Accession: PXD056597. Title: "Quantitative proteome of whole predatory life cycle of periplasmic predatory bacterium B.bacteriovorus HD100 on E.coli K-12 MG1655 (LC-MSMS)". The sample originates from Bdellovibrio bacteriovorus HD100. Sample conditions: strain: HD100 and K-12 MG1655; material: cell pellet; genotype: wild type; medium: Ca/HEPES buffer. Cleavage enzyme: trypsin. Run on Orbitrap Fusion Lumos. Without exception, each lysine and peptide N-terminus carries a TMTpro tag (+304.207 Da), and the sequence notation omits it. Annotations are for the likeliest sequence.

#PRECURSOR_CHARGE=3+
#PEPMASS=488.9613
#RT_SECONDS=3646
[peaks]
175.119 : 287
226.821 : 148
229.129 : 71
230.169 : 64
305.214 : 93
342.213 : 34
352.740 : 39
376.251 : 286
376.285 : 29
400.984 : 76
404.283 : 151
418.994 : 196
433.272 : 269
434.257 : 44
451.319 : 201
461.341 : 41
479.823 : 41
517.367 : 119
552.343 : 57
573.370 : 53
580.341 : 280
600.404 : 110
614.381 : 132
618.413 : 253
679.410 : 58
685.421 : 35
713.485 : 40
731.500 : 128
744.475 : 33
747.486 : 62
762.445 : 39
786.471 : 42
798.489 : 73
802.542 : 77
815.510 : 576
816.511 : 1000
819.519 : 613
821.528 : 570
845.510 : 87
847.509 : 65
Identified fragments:
m/z 451.319: y(1) +K
m/z 614.381: y(2) +Y
m/z 685.421: y(3) +A
m/z 786.471: y(4) +T
m/z 433.272: b(1) +Q
m/z 580.341: b(2) +F
m/z 679.410: b(3) +V
m/z 762.445: b(4)-18
m/z 552.343: a(2)
m/z 305.214: whole tag
Peptide matches:
* QFVTAYK (0.99)
Monoisotopic mass: 1463.8633 Da; Precursor error: -0.9 ppm; Explained intensity: 18%; Bonds covered: 6 of 6; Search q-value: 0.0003; Observed mass: 1463.862 Da; Order taken from the database: none